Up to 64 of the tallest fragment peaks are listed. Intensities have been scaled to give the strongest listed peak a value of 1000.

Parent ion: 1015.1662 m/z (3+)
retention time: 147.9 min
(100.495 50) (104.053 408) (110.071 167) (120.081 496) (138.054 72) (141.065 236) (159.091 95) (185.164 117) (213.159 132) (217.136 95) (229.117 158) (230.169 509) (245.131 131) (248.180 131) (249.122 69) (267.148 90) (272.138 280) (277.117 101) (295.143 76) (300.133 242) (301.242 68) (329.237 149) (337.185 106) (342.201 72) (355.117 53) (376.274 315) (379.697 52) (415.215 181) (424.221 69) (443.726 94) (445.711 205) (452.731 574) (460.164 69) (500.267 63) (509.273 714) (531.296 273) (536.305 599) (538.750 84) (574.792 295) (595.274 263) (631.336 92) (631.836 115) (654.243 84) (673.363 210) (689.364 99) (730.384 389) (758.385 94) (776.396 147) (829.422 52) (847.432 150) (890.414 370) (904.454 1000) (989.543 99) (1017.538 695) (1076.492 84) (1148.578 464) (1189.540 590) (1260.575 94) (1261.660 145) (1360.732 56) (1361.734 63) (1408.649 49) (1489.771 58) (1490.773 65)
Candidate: (+229.16)-VSDTGSAGLMLVEFFAP(+15.99)WC(+57.02)GHC(+57.02)K(+229.16) - 80% / (+229.16)-VSDTGSAGLMLVEFFAPW(+15.99)C(+57.02)GHC(+57.02)K(+229.16) - 20%
These differ only in where the modification sits.
Source protein: Protein disulfide-isomerase A3 (Pdia3, P27773) | Protein positions: 39-61 | Protein's organism: Mus musculus
Annotated peaks (first sequence): 104.053 is M immonium | 110.071 is H immonium | 120.081 is F immonium | 159.091 is W immonium | 185.164 is LV-CO internal | 213.159 is LV internal | 217.136 is LM-CO internal | 229.117 is VE internal | 230.169 is intact tag | 245.131 is LM internal | 249.122 is EF-CO internal | 267.148 is FF-CO internal | 272.138 is P(+15.99)W-CO internal | 277.117 is EF internal | 295.143 is FF internal | 300.133 is P(+15.99)W internal | 301.242 is a1 | 329.237 is b1 | 337.185 is y3++ | 342.201 is LVE internal | 355.117 is C(+57.02)GH internal | 376.274 is y1 | 445.711 is y5++ | 460.164 is P(+15.99)WC(+57.02) internal | 531.296 is b3 | 536.305 is y2 | 538.750 is y6++ | 595.274 is y7++ | 654.243 is P(+15.99)WC(+57.02)GH internal | 673.363 is y3 | 689.364 is b5 | 730.384 is y4 | 758.385 is b6-H2O | 776.396 is b6 | 829.422 is b7-H2O | 847.432 is b7 | 890.414 is y5 | 904.454 is b8 | 989.543 is a9 | 1017.538 is b9 | 1076.492 is y6 | 1148.578 is b10 | 1189.540 is y7 | 1260.575 is y8 | 1261.660 is b11 | 1360.732 is b12 | 1361.734 is b12 M+1 | 1489.771 is b13 | 1490.773 is b13 M+1

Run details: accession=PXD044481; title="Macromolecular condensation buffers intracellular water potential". Organism of origin: Mus musculus. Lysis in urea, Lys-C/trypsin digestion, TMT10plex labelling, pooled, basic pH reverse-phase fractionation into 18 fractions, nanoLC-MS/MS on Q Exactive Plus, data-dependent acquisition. Conditions of this sample: material: primary lung fibroblasts; tmt channels: control, hypoosmotic, hyperosmotic, low temperature, high temperature (duplicates) mixed in one run. Proteins were digested with trypsin. For these spectra the fragmentation method was HCD.